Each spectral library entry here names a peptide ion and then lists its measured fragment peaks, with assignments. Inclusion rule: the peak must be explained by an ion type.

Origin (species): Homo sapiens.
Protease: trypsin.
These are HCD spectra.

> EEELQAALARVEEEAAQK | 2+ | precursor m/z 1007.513
[101.071, 82] imm. Q
[129.102, 380] y1-H2O
[130.086, 113] y1-NH3
[147.113, 278] y1
[200.103, 93] internal QA
[241.082, 316] b2-H2O
[257.160, 73] y2-H2O
[258.144, 107] y2-NH3
[259.091, 90] b2
[275.172, 256] y2
[346.207, 82] y3
[388.138, 123] b3
[417.246, 113] y4
[546.291, 112] y5
[771.357, 141] b7
[998.510, 489] parent-H2O++
[999.006, 999] parent-NH3++
[1314.694, 92] y12
[1385.740, 162] y13
[1468.728, 129] b13
[1739.816, 159] b16
Posterior probability: 99%